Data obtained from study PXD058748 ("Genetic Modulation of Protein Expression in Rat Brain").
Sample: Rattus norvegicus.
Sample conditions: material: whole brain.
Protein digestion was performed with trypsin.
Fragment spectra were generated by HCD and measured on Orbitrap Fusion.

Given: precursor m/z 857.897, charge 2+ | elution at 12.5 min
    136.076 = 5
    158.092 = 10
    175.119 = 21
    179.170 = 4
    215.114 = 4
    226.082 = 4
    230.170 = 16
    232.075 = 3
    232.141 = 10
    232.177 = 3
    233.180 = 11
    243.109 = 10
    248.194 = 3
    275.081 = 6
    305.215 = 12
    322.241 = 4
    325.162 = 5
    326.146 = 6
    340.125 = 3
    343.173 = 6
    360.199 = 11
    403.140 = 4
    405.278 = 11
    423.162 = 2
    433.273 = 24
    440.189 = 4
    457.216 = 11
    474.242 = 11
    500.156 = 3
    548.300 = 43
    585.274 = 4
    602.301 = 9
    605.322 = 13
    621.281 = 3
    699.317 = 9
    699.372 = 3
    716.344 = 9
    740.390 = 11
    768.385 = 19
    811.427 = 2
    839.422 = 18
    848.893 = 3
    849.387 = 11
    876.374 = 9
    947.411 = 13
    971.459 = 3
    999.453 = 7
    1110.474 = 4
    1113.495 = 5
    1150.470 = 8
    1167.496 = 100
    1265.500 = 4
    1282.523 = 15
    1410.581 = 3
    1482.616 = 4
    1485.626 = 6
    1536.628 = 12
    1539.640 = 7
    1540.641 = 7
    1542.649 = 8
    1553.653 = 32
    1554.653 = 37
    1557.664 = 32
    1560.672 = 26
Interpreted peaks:
Y immonium	136.08
y1-NH3	158.09
y1	175.12
y2-NH3	215.11
int. AC[Carbamidomethyl]	232.08
y2	232.14
int. NQ	243.11
int. C[Carbamidomethyl]N	275.08
cleaved tag	305.22
y3-NH3	343.17
y3	360.20
int. C[Carbamidomethyl]NQ	403.14
a1	405.28
b1	433.27
y4-NH3	457.22
y4	474.24
b2	548.30
y5-NH3	585.27
y5	602.30
b3	605.32
y6-NH3	699.32
y6	716.34
a4	740.39
b4	768.39
a5	811.43
b5	839.42
precursor-H2O++	848.89
precursor-NH3++	849.39
y7	876.37
y8	947.41
a6	971.46
b6	999.45
y9	1110.47
b7	1113.50
y10-NH3	1150.47
y10	1167.50
y11-NH3	1265.50
y11	1282.52
Peptide: [TMTpro]-QDGYAC[Carbamidomethyl]NQNQGR - secure, 99%
Mods: a TMTpro tag on the N-terminus and carbamidomethylation on C6 | Chemical formula: C62[13C]7H108N22[15N]2O25S | Theoretical neutral mass: 1713.7814 Da | Matched intensity: 66% | Backbone bonds with an ion: 11 of 11 | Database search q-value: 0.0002